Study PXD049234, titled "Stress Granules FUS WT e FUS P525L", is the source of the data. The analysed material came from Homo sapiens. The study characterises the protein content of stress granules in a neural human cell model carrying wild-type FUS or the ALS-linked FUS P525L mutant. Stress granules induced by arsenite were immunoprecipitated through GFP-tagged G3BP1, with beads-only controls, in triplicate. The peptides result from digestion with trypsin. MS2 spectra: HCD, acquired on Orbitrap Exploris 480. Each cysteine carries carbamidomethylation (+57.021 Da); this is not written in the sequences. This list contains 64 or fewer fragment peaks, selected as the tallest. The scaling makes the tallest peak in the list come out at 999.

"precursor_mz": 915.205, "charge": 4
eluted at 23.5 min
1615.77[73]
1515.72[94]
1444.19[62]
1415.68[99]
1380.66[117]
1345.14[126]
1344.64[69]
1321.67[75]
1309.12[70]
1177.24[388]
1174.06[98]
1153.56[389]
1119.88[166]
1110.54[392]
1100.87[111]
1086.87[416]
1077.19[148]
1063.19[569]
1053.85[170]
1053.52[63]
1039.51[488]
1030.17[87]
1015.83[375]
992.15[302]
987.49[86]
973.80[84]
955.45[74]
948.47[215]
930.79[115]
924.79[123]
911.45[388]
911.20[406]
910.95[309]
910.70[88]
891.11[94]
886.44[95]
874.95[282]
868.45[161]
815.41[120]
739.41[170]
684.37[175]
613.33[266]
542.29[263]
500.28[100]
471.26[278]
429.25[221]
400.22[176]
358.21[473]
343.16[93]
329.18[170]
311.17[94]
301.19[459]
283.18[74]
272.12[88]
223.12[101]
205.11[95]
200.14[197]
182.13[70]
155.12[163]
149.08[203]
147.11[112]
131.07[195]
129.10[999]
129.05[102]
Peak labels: {"147.11": "y1", "301.19": "y3", "358.21": "y4", "429.25": "y5", "500.28": "y6", "739.41": "y9", "868.45": "y10", "1321.67": "y14", "874.95": "y18 2+", "1174.06": "y24 2+", "891.11": "y27 3+", "924.79": "y28 3+", "948.47": "y29 3+", "992.15": "y30 3+", "1015.83": "y31 3+", "1039.51": "y32 3+", "1063.19": "y33 3+", "1086.87": "y34 3+", "1110.54": "y35 3+", "1153.56": "y36 3+", "1177.24": "y37 3+", "200.14": "b2", "329.18": "b3", "400.22": "b4", "471.26": "b5", "542.29": "b6", "613.33": "b7", "684.37": "b8", "815.41": "b9", "886.44": "b10", "987.49": "b11", "955.45": "b20 2+", "930.79": "b28 3+", "973.80": "b29 3+", "1053.52": "b32 3+", "1077.19": "b33 3+", "1100.87": "b34 3+", "1119.88": "b35 3+", "129.10": "y1-H2O", "283.18": "y3-H2O", "182.13": "b2-H2O", "311.17": "b3-H2O", "910.70": "precursor-H2O 4+", "910.95": "precursor-NH3 4+", "272.12": "internal-AEA", "343.16": "internal-AEAA", "911.20": "precursor-NH3 4+ isotope", "911.45": "precursor-NH3 4+ 2nd isotope", "1053.85": "b32 3+ isotope"}
Candidate sequences:
1. KAEAAAAAMATPARPGEAEDAAERPLQDEPAAAAGPGK - 0.99
Modifications: none; Chemical formula: C153H249N47O55S; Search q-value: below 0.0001; Protein: Zinc finger CCHC domain-containing protein 3 (ZCCHC3, Q9NUD5); Protein's organism: Homo sapiens; Measured neutral mass: 3656.791 Da; Stretches of unproven order: P12-R14, P15-D20, A21-R24, P25-D28, P30-A32, P36-G37